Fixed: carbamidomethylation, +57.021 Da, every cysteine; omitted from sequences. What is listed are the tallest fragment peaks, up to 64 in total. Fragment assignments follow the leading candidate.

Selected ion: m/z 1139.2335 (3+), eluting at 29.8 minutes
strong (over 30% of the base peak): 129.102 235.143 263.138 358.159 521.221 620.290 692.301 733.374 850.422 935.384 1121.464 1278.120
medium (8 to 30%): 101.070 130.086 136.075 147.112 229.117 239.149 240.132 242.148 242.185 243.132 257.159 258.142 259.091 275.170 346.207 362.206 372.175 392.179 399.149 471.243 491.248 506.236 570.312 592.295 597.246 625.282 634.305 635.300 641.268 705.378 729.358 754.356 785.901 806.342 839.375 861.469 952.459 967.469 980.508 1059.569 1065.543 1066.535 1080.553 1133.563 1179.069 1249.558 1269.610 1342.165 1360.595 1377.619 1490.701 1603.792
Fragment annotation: y1 +K at 147.11, y2 +Q at 275.17, y3 +A at 346.21, y4 +C at 506.24, y6 +GE at 692.30, y7 +N at 806.34, y8 +E at 935.38, y9 +W at 1121.46, y10 +K at 1249.56, y10++ at 625.28, y11 +Q at 1377.62, y12 +L at 1490.70, y13 +L at 1603.79, y20++ at 1179.07, y22++ +PT at 1278.12, y23++ +K at 1342.17, b2 +VY at 263.14, b3 +V at 362.21, b4 +E at 491.25, b5 +E at 620.29, b6 +L at 733.37, b7 +K at 861.47, b9 +PT at 1059.57, b13++ at 729.36, b14++ +L at 785.90, b15++ +E at 850.42, y1-H2O at 129.10, y1-NH3 at 130.09, y2-H2O at 257.16, y2-NH3 at 258.14, y11-NH3 at 1360.60, y22-NH3++ at 1269.61, a2 at 235.14, a5 at 592.30, a6 at 705.38, p-NH3+++ at 1133.56, internal VE at 229.12, internal LQ at 242.15, internal LK at 242.19, internal EL at 243.13, internal EE at 259.09, internal VEE at 358.16, internal EEL at 372.18, internal YVE at 392.18, internal PEGD at 399.15, internal VEEL at 471.24, internal YVEE at 521.22, internal PTPEGD at 597.25, imm(Q) at 101.07, imm(Y) at 136.08
Peptide: VYVEELKPTPEGDLEILLQKWENGECAQK
Probability: 90%
Alternative assignments: none close
PTMs: only the fixed ones
Calculated monoisotopic mass: 3414.7017 Da
Explained intensity: 86%
Cleavages seen: 22 of 28
Source protein: Beta-lactoglobulin (LGB, P02754)
Protein positions: 57-85
Protein's organism: Bos taurus

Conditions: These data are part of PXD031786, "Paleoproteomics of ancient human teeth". Species of origin: Homo sapiens. Conditions of this sample: material: ancient tooth. Proteolysis was carried out with trypsin. Spectra from Orbitrap Exploris 480.